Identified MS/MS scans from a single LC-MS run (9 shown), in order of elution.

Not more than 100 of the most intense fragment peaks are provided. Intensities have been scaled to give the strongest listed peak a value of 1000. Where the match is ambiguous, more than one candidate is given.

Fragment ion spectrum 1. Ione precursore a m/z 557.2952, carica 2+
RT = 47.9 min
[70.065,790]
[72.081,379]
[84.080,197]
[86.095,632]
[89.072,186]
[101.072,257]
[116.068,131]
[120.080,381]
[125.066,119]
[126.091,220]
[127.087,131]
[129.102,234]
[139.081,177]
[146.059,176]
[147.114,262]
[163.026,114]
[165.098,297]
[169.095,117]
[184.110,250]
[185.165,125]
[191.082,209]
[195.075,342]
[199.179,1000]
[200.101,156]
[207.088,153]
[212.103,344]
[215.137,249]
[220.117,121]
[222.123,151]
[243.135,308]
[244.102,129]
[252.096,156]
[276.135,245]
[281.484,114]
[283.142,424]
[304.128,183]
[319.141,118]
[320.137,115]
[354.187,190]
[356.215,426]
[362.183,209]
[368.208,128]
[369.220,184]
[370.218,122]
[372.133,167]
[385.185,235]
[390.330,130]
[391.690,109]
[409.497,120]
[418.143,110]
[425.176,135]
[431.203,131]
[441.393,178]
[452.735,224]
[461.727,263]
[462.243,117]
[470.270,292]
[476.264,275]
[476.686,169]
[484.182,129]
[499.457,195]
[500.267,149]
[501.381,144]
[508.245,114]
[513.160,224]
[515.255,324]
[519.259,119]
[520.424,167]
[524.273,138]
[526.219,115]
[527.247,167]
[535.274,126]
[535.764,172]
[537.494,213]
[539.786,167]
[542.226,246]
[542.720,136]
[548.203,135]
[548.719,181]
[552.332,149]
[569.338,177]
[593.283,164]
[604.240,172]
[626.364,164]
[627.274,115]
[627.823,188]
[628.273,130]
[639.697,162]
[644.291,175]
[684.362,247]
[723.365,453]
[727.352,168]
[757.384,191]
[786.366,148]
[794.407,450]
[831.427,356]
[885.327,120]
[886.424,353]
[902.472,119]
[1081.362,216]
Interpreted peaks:
369.220,y3+ +PPR
470.270,y4+ +T
569.338,y5+ +V
684.362,y6+ +D
831.427,y7+ +F
902.472,y8+ +A
500.267,y9++ +P
212.103,b2+ +NP
283.142,b3+ +A
195.075,b2-NH3+
627.274,b6-NH3+
727.352,b7-H2O+
184.110,a2+
70.065,imm. P
72.081,imm. V
120.080,imm. F
Best match: NPAFDVTPPR
Reliability: 90%

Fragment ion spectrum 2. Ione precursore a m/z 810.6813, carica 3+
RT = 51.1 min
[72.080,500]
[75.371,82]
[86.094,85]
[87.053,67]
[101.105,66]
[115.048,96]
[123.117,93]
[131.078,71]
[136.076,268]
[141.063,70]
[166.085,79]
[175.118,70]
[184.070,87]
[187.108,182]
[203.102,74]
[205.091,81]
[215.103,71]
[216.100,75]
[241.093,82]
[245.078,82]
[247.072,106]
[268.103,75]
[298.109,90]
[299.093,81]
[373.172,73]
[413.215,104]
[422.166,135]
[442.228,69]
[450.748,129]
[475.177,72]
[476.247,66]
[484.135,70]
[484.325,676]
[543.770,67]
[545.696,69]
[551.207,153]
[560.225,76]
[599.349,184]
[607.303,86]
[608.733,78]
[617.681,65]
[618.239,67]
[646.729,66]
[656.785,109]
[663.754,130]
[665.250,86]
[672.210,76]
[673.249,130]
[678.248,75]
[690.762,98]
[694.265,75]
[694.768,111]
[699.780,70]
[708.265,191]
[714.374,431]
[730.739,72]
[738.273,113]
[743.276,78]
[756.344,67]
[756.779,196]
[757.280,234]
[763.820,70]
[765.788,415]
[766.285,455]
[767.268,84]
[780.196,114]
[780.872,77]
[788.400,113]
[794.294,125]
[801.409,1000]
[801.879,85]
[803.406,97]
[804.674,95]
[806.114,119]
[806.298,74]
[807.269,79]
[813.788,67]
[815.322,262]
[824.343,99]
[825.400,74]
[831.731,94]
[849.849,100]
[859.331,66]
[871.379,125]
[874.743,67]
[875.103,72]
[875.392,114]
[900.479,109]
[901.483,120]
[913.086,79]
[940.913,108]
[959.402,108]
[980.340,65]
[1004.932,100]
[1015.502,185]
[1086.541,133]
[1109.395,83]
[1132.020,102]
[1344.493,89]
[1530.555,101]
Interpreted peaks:
175.118,y1+ +R
484.325,y4+ +PLV
599.349,y5+ +D
714.374,y6+ +D
801.409,y7+ +S
900.479,y8+ +V
450.748,y8++
1015.502,y9+ +D
1086.541,y10+ +A
543.770,y10++
1004.932,y17++
115.048,b2+ +GG
422.166,b5+ +SGY
551.207,b6+ +E
1344.493,b12+
708.265,b13++ +A
1530.555,b14+ +D
765.788,b14++
815.322,b15++ +V
442.228,y8-NH3++
184.070,b3-H2O+
241.093,b4-H2O+
663.754,b12-H2O++
756.779,b14-H2O++
757.280,b14-NH3++
806.298,b15-H2O++
804.674,p-H2O+++
187.108,int VS
215.103,int DV
245.078,int DE
373.172,int ADVS
72.080,imm. V
86.094,imm. L/I
136.076,imm. Y
766.285,b14++ M+1
901.483,y8+ M+1
Best match: GGSGYEYRDDDEADVSDDPLVR
Reliability: 99%

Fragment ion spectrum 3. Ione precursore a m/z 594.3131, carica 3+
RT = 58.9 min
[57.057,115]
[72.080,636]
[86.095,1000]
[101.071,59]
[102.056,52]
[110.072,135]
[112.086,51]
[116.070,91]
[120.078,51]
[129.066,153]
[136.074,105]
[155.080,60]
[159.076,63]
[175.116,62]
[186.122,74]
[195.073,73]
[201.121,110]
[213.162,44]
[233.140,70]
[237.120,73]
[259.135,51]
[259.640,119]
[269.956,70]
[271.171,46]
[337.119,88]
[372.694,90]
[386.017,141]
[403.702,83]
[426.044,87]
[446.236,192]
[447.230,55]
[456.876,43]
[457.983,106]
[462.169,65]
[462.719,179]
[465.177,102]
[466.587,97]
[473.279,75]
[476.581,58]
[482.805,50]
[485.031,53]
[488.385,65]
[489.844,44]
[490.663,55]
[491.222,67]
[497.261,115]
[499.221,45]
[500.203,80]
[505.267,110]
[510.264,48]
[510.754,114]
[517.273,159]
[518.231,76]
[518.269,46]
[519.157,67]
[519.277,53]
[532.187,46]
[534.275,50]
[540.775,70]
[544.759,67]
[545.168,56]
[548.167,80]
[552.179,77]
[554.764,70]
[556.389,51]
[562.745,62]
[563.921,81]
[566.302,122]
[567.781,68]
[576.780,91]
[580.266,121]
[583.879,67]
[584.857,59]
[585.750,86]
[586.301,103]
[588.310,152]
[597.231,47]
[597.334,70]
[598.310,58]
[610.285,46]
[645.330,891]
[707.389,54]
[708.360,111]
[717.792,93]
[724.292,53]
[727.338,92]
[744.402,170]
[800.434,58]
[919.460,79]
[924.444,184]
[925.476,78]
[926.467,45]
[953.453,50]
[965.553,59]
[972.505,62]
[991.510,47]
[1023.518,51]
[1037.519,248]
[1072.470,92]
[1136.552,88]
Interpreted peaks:
175.116,y1+ +R
446.236,y4+ +VDG
517.273,y5+ +A
259.135,y5++
588.310,y6+ +A
645.330,y7+ +G
744.402,y8+ +V
972.505,y10+ +DL
727.338,y15++
233.140,b4++
708.360,b7+ +GGE
924.444,b9+ +TD
462.719,b9++
1037.519,b10+ +L
510.264,b10-H2O++
101.071,int GA-CO
129.066,int GA
72.080,imm. V
86.095,imm. L/I
102.056,imm. E
110.072,imm. H
112.086,imm. R-NH3
Best match: LTIHGGETDLVGAAVDGR
Reliability: 99%

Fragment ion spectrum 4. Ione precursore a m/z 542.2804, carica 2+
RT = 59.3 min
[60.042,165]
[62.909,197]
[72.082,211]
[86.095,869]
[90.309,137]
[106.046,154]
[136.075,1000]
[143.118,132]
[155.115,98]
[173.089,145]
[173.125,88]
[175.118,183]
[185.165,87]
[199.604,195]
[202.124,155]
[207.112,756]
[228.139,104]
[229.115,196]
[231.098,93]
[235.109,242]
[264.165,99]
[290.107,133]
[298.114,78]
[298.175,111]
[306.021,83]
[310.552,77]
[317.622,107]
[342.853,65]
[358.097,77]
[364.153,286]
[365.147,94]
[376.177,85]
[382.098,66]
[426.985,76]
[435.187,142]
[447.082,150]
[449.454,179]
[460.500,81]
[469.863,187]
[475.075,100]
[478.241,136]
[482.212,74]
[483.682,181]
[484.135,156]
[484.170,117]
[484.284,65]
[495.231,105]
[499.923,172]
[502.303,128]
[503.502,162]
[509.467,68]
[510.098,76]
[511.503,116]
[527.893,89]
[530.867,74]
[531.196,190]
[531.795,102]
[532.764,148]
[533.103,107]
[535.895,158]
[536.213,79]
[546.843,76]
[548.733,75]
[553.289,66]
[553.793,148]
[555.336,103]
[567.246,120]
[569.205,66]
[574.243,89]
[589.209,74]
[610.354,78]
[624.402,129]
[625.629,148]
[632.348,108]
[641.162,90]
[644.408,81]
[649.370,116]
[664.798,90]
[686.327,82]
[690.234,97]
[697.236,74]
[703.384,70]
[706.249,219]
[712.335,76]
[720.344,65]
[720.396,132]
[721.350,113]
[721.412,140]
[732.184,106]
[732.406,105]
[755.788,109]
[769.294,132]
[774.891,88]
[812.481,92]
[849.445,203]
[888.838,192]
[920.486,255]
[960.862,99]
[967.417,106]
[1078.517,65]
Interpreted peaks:
175.118,y1+ +R
502.303,y4+ +DIV
649.370,y5+ +F
720.396,y6+ +A
849.445,y7+ +E
920.486,y8+ +A
235.109,b2+ +YA
364.153,b3+ +E
435.187,b4+ +A
484.284,y4-H2O+
632.348,y5-NH3+
703.384,y6-NH3+
207.112,a2+
72.082,imm. V
86.095,imm. L/I
136.075,imm. Y
Best match: YAEAFDIVR
Reliability: 99%

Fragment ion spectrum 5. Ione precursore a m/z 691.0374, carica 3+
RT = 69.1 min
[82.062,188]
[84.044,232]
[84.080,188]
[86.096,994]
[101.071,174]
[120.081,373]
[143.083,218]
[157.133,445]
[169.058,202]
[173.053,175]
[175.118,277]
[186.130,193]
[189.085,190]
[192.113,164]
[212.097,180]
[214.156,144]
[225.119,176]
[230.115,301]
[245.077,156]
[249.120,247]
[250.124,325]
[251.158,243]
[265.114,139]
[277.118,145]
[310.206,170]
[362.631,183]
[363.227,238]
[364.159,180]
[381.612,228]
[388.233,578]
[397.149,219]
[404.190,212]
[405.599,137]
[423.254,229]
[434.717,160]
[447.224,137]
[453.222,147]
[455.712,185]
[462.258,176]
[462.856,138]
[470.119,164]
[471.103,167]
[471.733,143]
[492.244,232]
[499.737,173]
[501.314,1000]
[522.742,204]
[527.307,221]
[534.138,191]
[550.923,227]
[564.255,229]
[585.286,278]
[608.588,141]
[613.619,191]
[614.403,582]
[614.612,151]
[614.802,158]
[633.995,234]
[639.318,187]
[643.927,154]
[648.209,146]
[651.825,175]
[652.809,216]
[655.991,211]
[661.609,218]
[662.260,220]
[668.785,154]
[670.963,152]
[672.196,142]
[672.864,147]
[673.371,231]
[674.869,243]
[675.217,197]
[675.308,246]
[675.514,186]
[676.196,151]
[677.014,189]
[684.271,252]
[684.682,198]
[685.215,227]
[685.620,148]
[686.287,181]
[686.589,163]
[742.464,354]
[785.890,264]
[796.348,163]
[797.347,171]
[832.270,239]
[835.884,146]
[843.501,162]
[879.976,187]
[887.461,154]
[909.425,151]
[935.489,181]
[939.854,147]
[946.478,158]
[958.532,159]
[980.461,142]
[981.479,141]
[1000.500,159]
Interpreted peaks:
175.118,y1+ +R
388.233,y3+ +NV
501.314,y4+ +I
251.158,y4++
614.403,y5+ +L
742.464,y6+ +Q
843.501,y7+ +T
958.532,y8+ +D
879.976,y15++
1000.500,b9+
614.802,b11++ +ID
785.890,b14++ +TQL
527.307,y9-H2O++
935.489,y16-NH3++
434.717,b8-NH3++
492.244,b9-NH3++
157.133,a2+
84.044,imm. Q-NH3
84.080,imm. K-NH3
86.096,imm. L/I
101.071,imm. Q
Best match: AIQTLKDDDIDTQLINVR
Reliability: 99%

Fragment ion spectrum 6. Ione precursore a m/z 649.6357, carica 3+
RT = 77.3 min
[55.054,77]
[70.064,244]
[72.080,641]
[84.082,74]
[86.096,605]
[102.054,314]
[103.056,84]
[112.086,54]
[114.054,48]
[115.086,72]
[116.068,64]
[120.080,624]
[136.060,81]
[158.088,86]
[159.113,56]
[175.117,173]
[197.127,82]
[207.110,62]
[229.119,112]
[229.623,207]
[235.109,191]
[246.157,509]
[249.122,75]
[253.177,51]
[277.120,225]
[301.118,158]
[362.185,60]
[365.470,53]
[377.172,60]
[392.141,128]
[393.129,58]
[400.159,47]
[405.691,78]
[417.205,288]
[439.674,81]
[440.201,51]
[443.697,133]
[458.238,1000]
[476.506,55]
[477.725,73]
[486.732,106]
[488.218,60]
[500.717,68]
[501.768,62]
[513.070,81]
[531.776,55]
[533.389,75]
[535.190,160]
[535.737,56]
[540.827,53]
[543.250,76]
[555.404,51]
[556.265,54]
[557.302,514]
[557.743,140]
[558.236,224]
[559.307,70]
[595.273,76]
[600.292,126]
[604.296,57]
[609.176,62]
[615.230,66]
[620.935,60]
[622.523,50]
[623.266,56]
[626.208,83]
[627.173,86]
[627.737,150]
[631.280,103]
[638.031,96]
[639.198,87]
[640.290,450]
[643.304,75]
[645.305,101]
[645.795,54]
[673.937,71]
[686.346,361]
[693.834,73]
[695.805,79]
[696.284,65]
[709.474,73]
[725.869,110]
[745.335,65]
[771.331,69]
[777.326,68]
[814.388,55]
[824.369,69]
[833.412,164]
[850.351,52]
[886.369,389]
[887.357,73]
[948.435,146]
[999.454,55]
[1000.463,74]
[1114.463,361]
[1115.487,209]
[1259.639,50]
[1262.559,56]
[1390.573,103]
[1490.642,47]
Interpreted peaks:
175.117,y1+ +R
246.157,y2+ +A
458.238,y4+ +PD
229.623,y4++
557.302,y5+ +V
686.346,y6+ +E
833.412,y7+ +F
417.205,y7++
948.435,y8+ +D
771.331,b6+
886.369,b7+ +D
443.697,b7++
999.454,b8+ +L
1114.463,b9+ +D
557.743,b9++
631.280,b10++ +F
1390.573,b11+ +E
695.805,b11++
745.335,b12++ +V
377.172,b6-H2O++
197.127,int VP
229.119,int DL
249.122,int FE-CO
277.120,int FE
70.064,imm. P
72.080,imm. V
86.096,imm. L/I
102.054,imm. E
112.086,imm. R-NH3
120.080,imm. F
Best match: RPDWTDDLDFEVPDAR
Reliability: 99%

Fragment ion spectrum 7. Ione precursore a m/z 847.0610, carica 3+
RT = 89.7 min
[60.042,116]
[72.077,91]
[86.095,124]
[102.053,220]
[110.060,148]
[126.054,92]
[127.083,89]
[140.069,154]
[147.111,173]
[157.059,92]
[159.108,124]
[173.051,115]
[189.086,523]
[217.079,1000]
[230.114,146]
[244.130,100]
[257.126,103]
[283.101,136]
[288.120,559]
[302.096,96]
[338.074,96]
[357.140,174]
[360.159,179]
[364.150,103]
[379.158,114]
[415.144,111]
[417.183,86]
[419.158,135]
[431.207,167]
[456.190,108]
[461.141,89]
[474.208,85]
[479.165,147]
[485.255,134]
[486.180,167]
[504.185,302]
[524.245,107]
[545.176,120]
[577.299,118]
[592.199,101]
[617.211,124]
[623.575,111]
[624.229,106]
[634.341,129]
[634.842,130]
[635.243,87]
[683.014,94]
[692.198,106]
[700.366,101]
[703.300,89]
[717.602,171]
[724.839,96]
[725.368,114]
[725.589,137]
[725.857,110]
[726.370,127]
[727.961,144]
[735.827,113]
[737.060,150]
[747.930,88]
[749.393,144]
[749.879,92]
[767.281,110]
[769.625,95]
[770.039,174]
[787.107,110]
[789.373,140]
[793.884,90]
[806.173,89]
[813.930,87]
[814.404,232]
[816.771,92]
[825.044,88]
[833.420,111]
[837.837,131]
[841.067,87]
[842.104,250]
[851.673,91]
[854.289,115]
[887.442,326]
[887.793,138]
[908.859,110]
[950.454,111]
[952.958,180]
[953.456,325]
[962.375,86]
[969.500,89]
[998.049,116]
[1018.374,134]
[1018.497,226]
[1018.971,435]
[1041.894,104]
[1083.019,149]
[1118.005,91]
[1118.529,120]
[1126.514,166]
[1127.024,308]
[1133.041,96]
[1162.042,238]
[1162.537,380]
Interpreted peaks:
969.500,y9+
485.255,y9++
634.341,y12++ +NAL
749.393,y14++ +TE
887.442,y16++ +FE
952.958,y17++ +M
1018.497,y18++ +M
1083.019,y19++ +E
1126.514,y20++ +S
1162.042,y21++ +A
217.079,b2+ +SE
288.120,b3+ +A
504.185,b5+ +SE
635.243,b6+ +M
1118.005,y20-NH3++
357.140,b4-H2O+
486.180,b5-H2O+
189.086,a2+
419.158,int ASEM
479.165,int SEMM
86.095,imm. L/I
634.842,y12++ M+1
953.456,y17++ M+1
1127.024,y20++ M+1
1162.537,y21++ M+1
Best match: SEASEMMFETENALHEGTVLTGR
Reliability: 90%

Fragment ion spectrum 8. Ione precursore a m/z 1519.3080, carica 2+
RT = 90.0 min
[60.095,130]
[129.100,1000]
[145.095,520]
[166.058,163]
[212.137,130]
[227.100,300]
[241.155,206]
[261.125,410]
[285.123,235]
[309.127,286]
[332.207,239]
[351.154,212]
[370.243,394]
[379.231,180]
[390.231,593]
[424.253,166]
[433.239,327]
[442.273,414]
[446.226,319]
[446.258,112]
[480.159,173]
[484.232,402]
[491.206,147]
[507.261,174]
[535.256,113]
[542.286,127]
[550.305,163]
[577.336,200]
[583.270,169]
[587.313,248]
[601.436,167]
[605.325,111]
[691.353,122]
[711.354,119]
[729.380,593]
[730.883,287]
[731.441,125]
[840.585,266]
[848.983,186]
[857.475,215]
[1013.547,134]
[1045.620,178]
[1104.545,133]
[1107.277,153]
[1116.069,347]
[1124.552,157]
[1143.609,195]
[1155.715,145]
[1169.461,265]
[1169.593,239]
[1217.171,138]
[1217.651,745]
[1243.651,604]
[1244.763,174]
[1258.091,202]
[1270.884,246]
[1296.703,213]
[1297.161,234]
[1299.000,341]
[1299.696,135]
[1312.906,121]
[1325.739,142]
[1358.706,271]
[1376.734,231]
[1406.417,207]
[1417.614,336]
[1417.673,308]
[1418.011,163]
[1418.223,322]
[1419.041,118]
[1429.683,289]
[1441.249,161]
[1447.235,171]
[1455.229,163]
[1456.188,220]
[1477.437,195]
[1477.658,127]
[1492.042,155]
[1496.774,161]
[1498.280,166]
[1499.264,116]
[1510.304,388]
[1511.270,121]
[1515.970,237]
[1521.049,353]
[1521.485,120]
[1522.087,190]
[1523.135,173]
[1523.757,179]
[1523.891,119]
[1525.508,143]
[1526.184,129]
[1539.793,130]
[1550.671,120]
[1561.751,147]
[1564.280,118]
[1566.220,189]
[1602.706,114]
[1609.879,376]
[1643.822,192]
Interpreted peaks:
446.258,y4+
729.380,y7+ +PAD
857.475,y8+ +K
1243.651,y12+
1358.706,y13+ +D
1643.822,y16+ +TLA
1217.171,y23++
1441.249,y27++
442.273,b5+
605.325,b6+ +Y
1296.703,b25++
711.354,y7-H2O+
424.253,b5-H2O+
587.313,b6-H2O+
1376.734,b13-H2O+
129.100,a2+
577.336,a6+
1510.304,p-H2O++
583.270,int PADLEG
Best match: GVATLYPETIHIVTLADTGVEKPADLEGK
Reliability: 85%

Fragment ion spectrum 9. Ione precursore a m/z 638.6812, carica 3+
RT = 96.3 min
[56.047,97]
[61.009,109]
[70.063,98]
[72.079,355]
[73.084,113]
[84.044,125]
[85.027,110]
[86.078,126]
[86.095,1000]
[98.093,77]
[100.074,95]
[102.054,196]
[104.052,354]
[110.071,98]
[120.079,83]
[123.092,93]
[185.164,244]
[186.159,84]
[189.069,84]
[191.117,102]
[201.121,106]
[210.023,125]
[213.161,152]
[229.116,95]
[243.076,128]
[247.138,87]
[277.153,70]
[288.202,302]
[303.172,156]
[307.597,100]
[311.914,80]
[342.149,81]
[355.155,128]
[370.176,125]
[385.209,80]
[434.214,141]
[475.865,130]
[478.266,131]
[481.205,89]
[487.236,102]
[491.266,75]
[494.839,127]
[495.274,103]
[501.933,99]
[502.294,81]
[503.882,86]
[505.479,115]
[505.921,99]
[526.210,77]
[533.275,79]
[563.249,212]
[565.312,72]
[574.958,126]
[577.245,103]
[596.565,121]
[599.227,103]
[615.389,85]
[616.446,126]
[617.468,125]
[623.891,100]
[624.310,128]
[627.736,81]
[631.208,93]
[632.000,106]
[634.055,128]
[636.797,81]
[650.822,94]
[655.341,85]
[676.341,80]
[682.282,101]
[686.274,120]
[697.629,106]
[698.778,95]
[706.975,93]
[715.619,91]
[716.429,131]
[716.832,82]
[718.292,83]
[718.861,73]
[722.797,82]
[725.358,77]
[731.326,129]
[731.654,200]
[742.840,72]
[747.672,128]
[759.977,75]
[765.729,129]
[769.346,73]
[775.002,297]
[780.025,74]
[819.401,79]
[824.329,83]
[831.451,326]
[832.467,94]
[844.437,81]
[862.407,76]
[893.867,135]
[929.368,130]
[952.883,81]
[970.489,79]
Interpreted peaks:
288.202,y2+ +LR
502.294,y4+ +VD
615.389,y5+ +L
716.429,y6+ +T
831.451,y7+ +D
213.161,b2+ +VL
655.341,b7+
970.489,b10+ +LDS
185.164,a2+
72.079,imm. V
84.044,imm. E-H2O
86.095,imm. L/I
102.054,imm. E
Best match: VLAENAGLDSIDTLVDLR
Reliability: 90%

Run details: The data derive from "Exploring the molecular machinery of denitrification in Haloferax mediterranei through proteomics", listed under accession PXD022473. Sample organism: Haloferax mediterranei ATCC 33500. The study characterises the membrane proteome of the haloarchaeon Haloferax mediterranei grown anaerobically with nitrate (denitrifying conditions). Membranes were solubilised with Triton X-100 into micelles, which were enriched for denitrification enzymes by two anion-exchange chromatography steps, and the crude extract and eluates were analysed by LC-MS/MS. Sample conditions: strain: R-4 (ATCC 33500); material: membrane fraction (detergent micelles); genotype: wild type; treatment: anaerobic with 50 mM nitrate (denitrifying); time: 6 days anaerobic incubation; medium: 20% salt water with 0.5% yeast extract; extract: Triton X-100 solubilised membrane proteins; method: reversed-phase peptide LC, positive ESI QTOF, Auto MS/MS. Protein cleavage by trypsin. Peptide fragmentation: CID.